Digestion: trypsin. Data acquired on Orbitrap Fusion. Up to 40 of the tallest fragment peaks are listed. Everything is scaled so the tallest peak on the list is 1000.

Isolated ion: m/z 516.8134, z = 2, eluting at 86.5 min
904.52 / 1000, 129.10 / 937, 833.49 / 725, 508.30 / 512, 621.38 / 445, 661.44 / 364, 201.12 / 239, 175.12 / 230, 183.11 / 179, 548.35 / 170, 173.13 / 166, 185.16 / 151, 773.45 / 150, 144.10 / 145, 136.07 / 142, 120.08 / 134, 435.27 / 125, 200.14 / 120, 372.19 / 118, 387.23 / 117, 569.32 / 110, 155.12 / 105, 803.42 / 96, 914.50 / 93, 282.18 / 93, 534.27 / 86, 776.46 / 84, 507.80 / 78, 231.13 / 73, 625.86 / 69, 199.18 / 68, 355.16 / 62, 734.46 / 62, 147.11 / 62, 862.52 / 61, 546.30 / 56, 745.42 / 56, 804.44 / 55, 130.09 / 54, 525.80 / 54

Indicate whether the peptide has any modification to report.
Nope.

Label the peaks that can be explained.
175.12 [y1+] | 435.27 [y3+] | 548.35 [y4+] | 661.44 [y5+] | 776.46 [y6+] | 833.49 [y7+] | 904.52 [y8+] | 200.14 [b2+] | 372.19 [b4+] | 745.42 [b7+] | 183.11 [b2-NH3+] | 355.16 [b4-NH3+] | 507.80 [precursor-H2O++] | 508.30 [precursor-NH3++] | 120.08 [F immonium]

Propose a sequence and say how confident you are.
KAGDILFLR - 99%

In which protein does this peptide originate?
Anaerobic sulfite reductase subunit AsrB (asrB, A0A3E2VF35, Enterocloster citroniae), residues 79 to 87.